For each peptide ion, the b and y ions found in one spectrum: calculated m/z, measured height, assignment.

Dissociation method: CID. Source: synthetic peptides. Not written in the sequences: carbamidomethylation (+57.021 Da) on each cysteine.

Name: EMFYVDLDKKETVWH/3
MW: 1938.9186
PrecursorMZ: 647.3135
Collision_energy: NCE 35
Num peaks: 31
221.116 26 y3^2+
261.090 3 b2
336.161 1 y5^2+
342.156 6 y2
400.208 6 y6^2+
408.159 2 b3
441.224 3 y3
464.256 88 y7^2+
521.769 7 y8^2+
542.272 6 y4
571.222 1 b4
571.265 1 b9^2+
578.311 34 y9^2+
635.825 57 y10^2+
670.291 1 b5
671.315 9 y5
685.359 90 y11^2+
750.358 1 b12^2+
766.891 77 y12^2+
785.317 2 b6
799.410 5 y6
840.425 100 y13^2+
892.932 6 b14^2+
898.401 1 b7
905.945 2 y14^2+
927.505 7 y7
1013.428 3 b8
1042.532 1 y8
1141.523 1 b9
1269.618 1 b10
1270.643 1 y10

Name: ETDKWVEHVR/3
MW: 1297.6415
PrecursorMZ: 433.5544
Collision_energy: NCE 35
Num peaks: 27
137.597 1 y2^2+
175.119 12 y1
206.127 36 y3^2+
231.098 2 b2
237.613 1 b4^2+
270.648 17 y4^2+
274.187 30 y2
320.182 25 y5^2+
330.653 1 b5^2+
346.124 1 b3
380.187 2 b6^2+
411.246 90 y3
413.222 49 y6^2+
444.709 1 b7^2+
474.219 1 b4
477.269 26 y7^2+
513.238 6 b8^2+
534.783 23 y8^2+
540.289 100 y4
562.772 3 b9^2+
585.307 9 y9^2+
639.357 6 y5
660.299 2 b5
759.367 1 b6
825.437 3 y6
888.410 1 b7
1025.469 1 b8

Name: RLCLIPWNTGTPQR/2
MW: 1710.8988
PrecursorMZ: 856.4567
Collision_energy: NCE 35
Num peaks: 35
270.192 1 b2
303.178 2 y2
387.199 4 y7^2+
400.230 9 y3
430.223 5 b3
470.265 1 b7^2+
480.238 2 y8^2+
501.278 3 y4
527.287 5 b8^2+
528.765 2 y9^2+
543.307 18 b4
558.299 7 y5
585.307 2 y10^2+
606.321 1 b10^2+
656.391 71 b5
659.347 8 y6
705.372 1 b12^2+
721.864 2 y12^2+
753.444 4 b6
769.401 3 b13^2+
773.390 8 y7
778.406 3 y13^2+
939.523 9 b7
959.469 4 y8
1053.566 13 b8
1056.522 100 y9
1154.614 7 b9
1169.606 19 y10
1211.635 14 b10
1282.690 7 y11
1312.683 37 b11
1409.736 1 b12
1442.721 12 y12
1537.794 16 b13
1555.805 20 y13